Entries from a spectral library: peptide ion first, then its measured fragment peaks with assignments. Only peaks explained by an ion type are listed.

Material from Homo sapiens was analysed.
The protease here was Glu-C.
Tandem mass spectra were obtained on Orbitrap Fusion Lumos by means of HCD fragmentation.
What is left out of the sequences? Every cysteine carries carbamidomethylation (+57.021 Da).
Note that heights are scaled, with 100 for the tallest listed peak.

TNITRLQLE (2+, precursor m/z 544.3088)
[84.045] 32 <Imm-E-H2O>
[86.097] 100 <Imm-L/I>
[101.072] 15 <Imm-Q>
[102.056] 27 <Imm-E>
[130.051] 19 <y1-H2O>
[148.062] 71 <y1>
[216.100] 56 <b2>
[261.147] 25 <y2>
[742.417] 18 <y6-NH3>
[759.443] 55 <y6>
[827.481] 32 <b7>
[872.528] 52 <y7>
Estimated confidence: 99%

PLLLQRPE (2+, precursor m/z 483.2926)
[84.045] 19 <Imm-E-H2O>
[86.097] 63 <Imm-L/I>
[102.055] 11 <Imm-E>
[130.050] 13 <y1-H2O>
[148.061] 22 <y1>
[183.149] 79 <a2>
[211.144] 52 <b2>
[245.113] 9 <y2>
[324.229] 16 <b3>
[529.274] 24 <y4>
[642.358] 50 <y5>
[755.442] 100 <y6>
[868.526] 32 <y7>
Estimated confidence: 99%